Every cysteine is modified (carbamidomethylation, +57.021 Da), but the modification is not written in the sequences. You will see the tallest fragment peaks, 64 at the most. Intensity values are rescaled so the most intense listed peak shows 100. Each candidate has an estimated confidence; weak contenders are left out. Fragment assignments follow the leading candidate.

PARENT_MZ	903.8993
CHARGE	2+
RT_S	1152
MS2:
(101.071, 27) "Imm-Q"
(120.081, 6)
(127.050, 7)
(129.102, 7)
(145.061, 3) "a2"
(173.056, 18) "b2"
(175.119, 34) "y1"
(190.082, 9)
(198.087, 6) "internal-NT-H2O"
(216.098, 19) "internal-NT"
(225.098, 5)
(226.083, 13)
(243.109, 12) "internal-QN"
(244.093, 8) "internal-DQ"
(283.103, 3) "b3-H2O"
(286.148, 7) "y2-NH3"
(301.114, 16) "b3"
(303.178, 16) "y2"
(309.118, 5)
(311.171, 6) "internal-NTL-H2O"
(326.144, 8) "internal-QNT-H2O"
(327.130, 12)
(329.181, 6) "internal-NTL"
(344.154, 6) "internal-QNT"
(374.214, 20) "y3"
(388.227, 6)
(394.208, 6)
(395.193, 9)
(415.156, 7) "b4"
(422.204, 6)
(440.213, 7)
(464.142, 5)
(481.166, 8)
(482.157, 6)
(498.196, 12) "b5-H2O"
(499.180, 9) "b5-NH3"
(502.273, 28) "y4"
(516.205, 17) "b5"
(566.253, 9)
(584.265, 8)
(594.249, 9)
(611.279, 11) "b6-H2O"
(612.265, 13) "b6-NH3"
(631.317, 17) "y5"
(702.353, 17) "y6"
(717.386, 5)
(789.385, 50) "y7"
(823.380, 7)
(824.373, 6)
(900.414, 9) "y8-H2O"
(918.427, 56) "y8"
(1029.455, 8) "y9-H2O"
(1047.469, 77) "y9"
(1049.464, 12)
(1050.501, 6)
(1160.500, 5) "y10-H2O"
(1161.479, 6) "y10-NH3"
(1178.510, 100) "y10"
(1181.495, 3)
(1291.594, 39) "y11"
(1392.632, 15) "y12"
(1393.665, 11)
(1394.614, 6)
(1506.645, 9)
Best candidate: GDQNTLMEESAEQAQR (very high)
Modifications: none
Molecular formula: C70H115N23O31S
Error: -0.5 ppm
Bonds covered: 14 of 15
Taxon: Homo sapiens
Precursor neutral mass: 1805.784 Da
Stretches of unproven order: G1-D2

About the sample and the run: This sample is of Homo sapiens origin. Recorded for this sample: run type: fraction series; material: post-mortem brain tissue; clinical group: dementia; fraction: ERLIC fraction 13. MS/MS fragmentation: HCD.